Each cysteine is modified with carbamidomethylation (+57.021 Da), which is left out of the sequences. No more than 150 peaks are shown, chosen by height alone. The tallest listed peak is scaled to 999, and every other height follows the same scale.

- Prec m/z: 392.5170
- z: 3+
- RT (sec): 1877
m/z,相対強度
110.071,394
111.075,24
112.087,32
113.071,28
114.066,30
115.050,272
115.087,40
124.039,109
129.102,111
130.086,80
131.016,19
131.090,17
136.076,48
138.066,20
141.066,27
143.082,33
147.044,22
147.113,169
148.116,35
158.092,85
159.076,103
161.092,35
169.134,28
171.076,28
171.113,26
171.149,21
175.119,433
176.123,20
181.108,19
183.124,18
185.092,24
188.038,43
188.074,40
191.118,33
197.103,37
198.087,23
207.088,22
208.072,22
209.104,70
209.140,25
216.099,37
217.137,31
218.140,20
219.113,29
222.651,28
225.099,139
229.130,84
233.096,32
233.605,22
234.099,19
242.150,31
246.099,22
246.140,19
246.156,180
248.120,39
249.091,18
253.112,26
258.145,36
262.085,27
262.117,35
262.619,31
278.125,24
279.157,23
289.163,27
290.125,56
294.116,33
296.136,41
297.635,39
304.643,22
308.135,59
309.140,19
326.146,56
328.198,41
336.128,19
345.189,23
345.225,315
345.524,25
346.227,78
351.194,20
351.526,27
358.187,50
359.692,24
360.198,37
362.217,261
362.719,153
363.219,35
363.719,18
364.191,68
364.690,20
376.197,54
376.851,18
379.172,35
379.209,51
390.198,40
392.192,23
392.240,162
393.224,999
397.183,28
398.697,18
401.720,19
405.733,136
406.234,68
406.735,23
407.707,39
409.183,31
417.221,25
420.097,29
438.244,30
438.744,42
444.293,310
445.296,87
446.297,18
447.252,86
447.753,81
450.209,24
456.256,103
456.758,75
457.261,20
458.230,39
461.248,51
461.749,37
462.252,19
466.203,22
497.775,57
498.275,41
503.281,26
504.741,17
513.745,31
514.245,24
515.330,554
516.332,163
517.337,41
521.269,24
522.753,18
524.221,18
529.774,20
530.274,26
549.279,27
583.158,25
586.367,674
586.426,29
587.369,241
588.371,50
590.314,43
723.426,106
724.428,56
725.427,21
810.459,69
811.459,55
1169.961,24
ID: METSHSLNEK (90%)
Elemental formula: C47H78N14O19S | Share of listed intensity explained: 12% | Cleavages seen: 8 of 9 | Protein: Orotidine 5'-phosphate decarboxylase (pyrF, A0A857DK19) | Observed mass: 1174.529 Da | Order not shown by the fragments: N8-E9
Peak annotations: 147.113 [y_1] | 390.198 [y_3] | 503.281 [y_4] | 590.314 [y_5] | 364.191 [y_6(2+)] | 407.707 [y_7(2+)] | 458.230 [y_8(2+)] | 522.753 [y_9(2+)] | 129.102 [y_1-18] | 130.086 [y_1-17] | 258.145 [y_2-18] | 398.697 [y_7-18(2+)] | 513.745 [y_9-18(2+)] | 233.096 [a_2] | 110.071 [immonium H] | 111.075 [immonium H M+1] | 131.090 [y_1-17 M+1] | 148.116 [y_1 M+1] | 364.690 [y_6(2+) M+1] | 514.245 [y_9-18(2+) M+1]
Probable second peptide in the scan: GGM(ox)TSHAAVVAR (3+, m/z 391.53): 115.050 [b_2] | 175.119 [y_1] | 246.156 [y_2] | 262.085 [b_3] | 345.225 [y_3] | 444.293 [y_4] | 515.330 [y_5] | 586.367 [y_6] | 723.426 [y_7] | 810.459 [y_8]

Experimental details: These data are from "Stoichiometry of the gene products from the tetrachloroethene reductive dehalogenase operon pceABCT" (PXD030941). The origin of the sample is Dehalobacter restrictus. The digest was prepared with trypsin. Instrument = Orbitrap Exploris 480; fragmentation = HCD.